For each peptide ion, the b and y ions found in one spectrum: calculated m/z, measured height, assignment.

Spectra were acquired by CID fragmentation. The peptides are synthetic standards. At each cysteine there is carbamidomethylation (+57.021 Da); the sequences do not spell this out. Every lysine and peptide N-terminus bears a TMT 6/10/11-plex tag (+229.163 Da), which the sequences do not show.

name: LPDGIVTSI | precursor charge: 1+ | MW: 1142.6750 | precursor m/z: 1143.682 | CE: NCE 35
m/z|Abund|assignment
343.254|15|b1
440.307|2|b2
532.334|1|y5
555.334|97|b3
589.356|2|y6
612.355|20|b4
725.440|60|b5
801.435|76|y8
824.508|72|b6
925.556|49|b7
1012.588|100|b8
$$$$

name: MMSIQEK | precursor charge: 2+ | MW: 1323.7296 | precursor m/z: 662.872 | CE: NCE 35
m/z|Abund|assignment
361.211|68|b1
376.276|84|y1
417.250|3|y5(2+)
492.251|50|b2
505.318|46|y2
579.283|55|b3
633.377|62|y3
692.367|31|b4
746.461|41|y4
820.426|40|b5
833.493|88|y5
949.468|61|b6
964.534|100|y6
$$$$

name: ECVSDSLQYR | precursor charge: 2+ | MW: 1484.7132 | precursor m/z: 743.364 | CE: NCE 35
m/z|Abund|assignment
338.182|1|y2
359.213|8|b1
466.241|1|y3
519.243|10|b2
579.325|3|y4
618.312|11|b3
666.357|99|y5
705.344|8|b4
781.384|4|y6
820.371|100|b5
868.416|12|y7
907.403|12|b6
967.484|6|y8
1020.487|9|b7
1127.515|11|y9
1148.546|14|b8
1311.609|7|b9
$$$$

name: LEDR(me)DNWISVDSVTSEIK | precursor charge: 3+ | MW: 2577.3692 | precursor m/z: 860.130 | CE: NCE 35
m/z|Abund|assignment
343.254|2|b1
376.276|18|y1
379.224|1|b4(2+)
436.737|12|b5(2+)
472.297|6|b2
489.360|28|y2
493.759|5|b6(2+)
586.799|11|b7(2+)
587.324|19|b3
618.402|16|y3
643.341|20|b8(2+)
686.857|25|b9(2+)
703.901|1|y11(2+)
705.434|35|y4
736.391|16|b10(2+)
757.441|2|b4
793.904|100|b11(2+)
796.940|1|y12(2+)
806.482|71|y5
837.420|52|b12(2+)
872.468|7|b5
886.954|32|b13(2+)
905.551|11|y6
937.478|22|b14(2+)
980.994|10|b15(2+)
986.510|1|b6
992.583|48|y7
996.534|27|y15(2+)
1045.516|36|b16(2+)
1054.047|11|y16(2+)
1102.058|26|b17(2+)
1107.609|18|y8
1118.568|5|y17(2+)
1172.590|3|b7
1206.678|4|y9
1285.674|8|b8
1293.710|12|y10
1372.706|3|b9
1471.774|2|b10
1586.801|3|b11
1706.916|3|y13
$$$$

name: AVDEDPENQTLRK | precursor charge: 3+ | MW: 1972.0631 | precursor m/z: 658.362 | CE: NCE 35
m/z|Abund|assignment
301.207|1|b1
376.276|1|y1
494.809|9|y6(2+)
515.303|7|b3
607.856|100|y8(2+)
644.345|3|b4
729.891|6|y10(2+)
759.372|42|b5
787.405|2|y11(2+)
836.939|2|y12(2+)
985.468|3|b7
$$$$

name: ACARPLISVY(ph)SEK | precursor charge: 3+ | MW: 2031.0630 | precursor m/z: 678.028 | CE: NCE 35
m/z|Abund|assignment
301.207|5|b1
344.692|20|b4(2+)
376.276|25|y1
393.218|5|b5(2+)
418.194|2|y4(2+)
449.760|35|b6(2+)
461.238|4|b2
467.728|3|y5(2+)
505.318|10|y2
506.302|100|b7(2+)
511.244|3|y6(2+)
532.275|5|b3
549.818|39|b8(2+)
567.786|4|y7(2+)
592.350|11|y3
599.352|15|b9(2+)
624.328|6|y8(2+)
688.376|7|b4
720.867|7|b10(2+)
750.905|3|y10(2+)
764.383|3|b11(2+)
785.429|2|b5
786.423|5|y11(2+)
828.905|17|b12(2+)
835.380|16|y4
866.439|9|y12(2+)
898.513|7|b6
934.448|27|y5
1011.597|3|b7
1021.480|39|y6
1098.629|1|b8
1134.565|6|y7
1197.698|2|b9
1247.649|1|y8
1344.701|3|y9
$$$$

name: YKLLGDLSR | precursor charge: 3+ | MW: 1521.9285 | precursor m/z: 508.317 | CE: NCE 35
m/z|Abund|assignment
175.119|4|y1
245.635|1|y4(2+)
375.235|36|y3
393.234|1|b1
432.291|7|b3(2+)
488.833|11|b4(2+)
490.262|8|y4
517.344|1|b5(2+)
547.283|4|y5
565.858|3|y8(2+)
574.858|100|b6(2+)
631.400|12|b7(2+)
660.367|3|y6
674.916|19|b8(2+)
773.452|1|y7
$$$$

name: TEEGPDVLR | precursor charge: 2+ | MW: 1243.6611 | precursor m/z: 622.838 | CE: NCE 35
m/z|Abund|assignment
175.119|2|y1
288.203|2|y2
331.218|7|b1
387.271|81|y3
460.260|18|b2
502.298|1|y4
589.303|42|b3
599.351|4|y5
646.325|7|b4
656.373|41|y6
785.415|13|y7
858.404|100|b6
914.458|7|y8
957.473|20|b7
1070.557|18|b8
$$$$

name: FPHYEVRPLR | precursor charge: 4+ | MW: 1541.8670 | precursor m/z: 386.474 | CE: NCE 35
m/z|Abund|assignment
175.119|7|y1
271.182|1|y4(2+)
306.179|26|b3(2+)
311.515|3|y7(3+)
320.716|100|y5(2+)
357.202|1|y8(3+)
377.239|29|b1
389.552|1|y9(3+)
452.232|27|b5(2+)
456.926|3|b9(3+)
466.769|91|y7(2+)
474.291|25|b2
501.766|2|b6(2+)
535.299|10|y8(2+)
583.825|3|y9(2+)
611.350|10|b3
$$$$

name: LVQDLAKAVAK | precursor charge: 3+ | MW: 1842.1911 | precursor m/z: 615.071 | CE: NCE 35
m/z|Abund|assignment
188.642|1|y1(2+)
343.254|16|b1
376.276|13|y1
442.323|12|b2
447.313|27|y2
487.842|15|y5(2+)
523.360|9|y6(2+)
546.381|16|y3
570.381|7|b3
579.902|100|y7(2+)
617.418|1|y4
637.416|7|y8(2+)
649.416|35|b8(2+)
685.408|66|b4
698.950|34|b9(2+)
701.445|26|y9(2+)
734.469|16|b10(2+)
750.979|50|y10(2+)
798.492|7|b5
869.529|8|b6
974.676|2|y5
1045.713|1|y6
$$$$